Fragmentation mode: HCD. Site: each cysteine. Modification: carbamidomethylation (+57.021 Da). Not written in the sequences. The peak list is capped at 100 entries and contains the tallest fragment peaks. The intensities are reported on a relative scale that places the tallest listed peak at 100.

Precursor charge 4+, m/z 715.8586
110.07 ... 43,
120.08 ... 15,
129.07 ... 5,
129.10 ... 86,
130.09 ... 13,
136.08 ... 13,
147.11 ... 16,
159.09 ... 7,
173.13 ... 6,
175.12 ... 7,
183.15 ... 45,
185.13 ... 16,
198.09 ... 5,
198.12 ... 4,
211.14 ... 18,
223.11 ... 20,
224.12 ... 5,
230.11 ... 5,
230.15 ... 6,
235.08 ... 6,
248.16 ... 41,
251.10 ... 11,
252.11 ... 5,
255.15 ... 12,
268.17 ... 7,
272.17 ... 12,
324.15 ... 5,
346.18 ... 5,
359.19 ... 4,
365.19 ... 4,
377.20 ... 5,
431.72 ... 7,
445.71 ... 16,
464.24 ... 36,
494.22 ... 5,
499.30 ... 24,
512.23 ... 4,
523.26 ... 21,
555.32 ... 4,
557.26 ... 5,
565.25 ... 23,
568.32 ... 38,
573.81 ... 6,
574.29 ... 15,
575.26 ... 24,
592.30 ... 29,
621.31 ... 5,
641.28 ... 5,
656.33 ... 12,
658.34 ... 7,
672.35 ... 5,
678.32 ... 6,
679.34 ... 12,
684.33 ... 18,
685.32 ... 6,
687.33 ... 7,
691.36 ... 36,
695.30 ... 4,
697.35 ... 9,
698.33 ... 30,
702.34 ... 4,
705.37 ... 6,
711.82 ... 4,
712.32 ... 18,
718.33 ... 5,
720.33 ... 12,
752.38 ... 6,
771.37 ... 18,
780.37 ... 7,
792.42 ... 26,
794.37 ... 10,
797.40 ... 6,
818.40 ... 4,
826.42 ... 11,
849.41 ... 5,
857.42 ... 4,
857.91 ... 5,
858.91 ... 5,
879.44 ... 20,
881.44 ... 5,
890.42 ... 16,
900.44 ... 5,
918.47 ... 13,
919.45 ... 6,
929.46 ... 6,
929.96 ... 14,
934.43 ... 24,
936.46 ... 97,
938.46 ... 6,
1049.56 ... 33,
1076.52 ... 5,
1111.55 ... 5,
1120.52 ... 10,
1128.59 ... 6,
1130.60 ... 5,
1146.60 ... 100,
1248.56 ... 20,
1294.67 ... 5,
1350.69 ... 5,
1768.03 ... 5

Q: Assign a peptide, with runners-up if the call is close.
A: KSYLM(ox)NHLAGQNHGFPLGSTVQSETK
Conf.: 0.99

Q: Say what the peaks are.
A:
| m/z | ion |
|---|---|
| 110.07 | immonium H |
| 120.08 | immonium F |
| 129.07 | int(AG) |
| 129.10 | y1-H2O |
| 130.09 | y1-NH3 |
| 136.08 | immonium Y |
| 147.11 | y1 |
| 183.15 | int(PL-CO) |
| 185.13 | int(LA) |
| 198.12 | b2-H2O |
| 211.14 | int(PL) |
| 223.11 | int(SY-CO) |
| 224.12 | int(NH-CO) |
| 230.15 | y2-H2O |
| 248.16 | y2 |
| 251.10 | int(SY) |
| 252.11 | int(NH) |
| 268.17 | int(PLG) |
| 346.18 | y6 2+ |
| 359.19 | y3-H2O |
| 365.19 | int(NHL) |
| 377.20 | y3 |
| 445.71 | b7 2+ |
| 464.24 | y4 |
| 523.26 | b14 3+ |
| 555.32 | int(PLGSTV) |
| 573.81 | y11 2+ |
| 575.26 | y5-NH3 |
| 592.30 | y5 |
| 621.31 | b5-H2O |
| 687.33 | b12 2+ |
| 691.36 | y6 |
| 792.42 | y7 |
| 826.42 | b7-CH4SO |
| 857.91 | b15 2+ |
| 879.44 | y8 |
| 890.42 | b7 |
| 929.46 | y18 2+ |
| 936.46 | y9 |
| 1049.56 | y10 |
| 1076.52 | b20-H2O 2+ |
| 1111.55 | y21 2+ |
| 1128.59 | y11-H2O |
| 1146.60 | y11 |
| 1350.69 | y13 |

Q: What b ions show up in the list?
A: b7, b12, b14 and b15.

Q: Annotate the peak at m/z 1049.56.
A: What appears at m/z 1049.56 is y10, namely the last 10 residues (LGSTVQSETK), charge 1+.

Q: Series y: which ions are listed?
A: y1, y2, y3, y4, y5, y6, y7, y8, y9, y10, y11, y13, y18 and y21.